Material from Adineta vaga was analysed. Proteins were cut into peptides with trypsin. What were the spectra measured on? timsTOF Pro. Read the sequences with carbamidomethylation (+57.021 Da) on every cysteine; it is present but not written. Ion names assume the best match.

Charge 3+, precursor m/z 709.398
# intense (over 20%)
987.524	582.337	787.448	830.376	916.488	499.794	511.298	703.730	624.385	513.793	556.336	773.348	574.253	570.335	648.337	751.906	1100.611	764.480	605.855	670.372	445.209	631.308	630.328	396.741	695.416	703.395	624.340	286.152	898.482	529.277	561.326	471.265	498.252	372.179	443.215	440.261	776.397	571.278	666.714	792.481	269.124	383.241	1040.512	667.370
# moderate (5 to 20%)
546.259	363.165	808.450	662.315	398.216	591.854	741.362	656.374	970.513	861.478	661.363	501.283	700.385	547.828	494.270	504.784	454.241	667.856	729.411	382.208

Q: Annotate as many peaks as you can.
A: 269.12 is b2-NH3, 286.15 is b2, 396.74 is b7++, 398.22 is y3, 440.26 is b8++, 454.24 is b4, 494.27 is y8++, 504.78 is b9-H2O++, 511.30 is y4, 513.79 is b9++, 561.33 is b10-H2O++, 570.34 is b10++, 582.34 is b5, 605.86 is b11++, 624.34 is y10++, 624.39 is y5, 661.36 is b12-H2O++, 667.86 is y11++, 670.37 is b12++, 703.40 is prec-H2O+++, 703.73 is prec-NH3+++, 751.91 is b13++, 764.48 is a7, 787.45 is y6, 792.48 is b7, 808.45 is b14++, 898.48 is y7-H2O, 916.49 is y7, 970.51 is y8-NH3, 987.52 is y8, 1100.61 is y9

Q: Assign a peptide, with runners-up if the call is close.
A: ERPAKPISFLAEYLLNHK
Est. probability: 99%

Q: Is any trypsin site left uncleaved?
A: Missed cleavages: none.

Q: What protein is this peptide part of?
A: Protein dpy-30 homolog (EDS130_LOCUS30259, A0A815DBY0, Adineta ricciae), residues 195 to 212; the same sequence is also encoded elsewhere (other genes: 7).

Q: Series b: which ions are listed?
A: b2, b4, b5, b7, b8, b9, b10, b11, b12, b13 and b14.

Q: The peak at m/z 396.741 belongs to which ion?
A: The ion observed at m/z 396.741 is b7++. It represents the first 7 residues (ERPAKPI), charge 2+.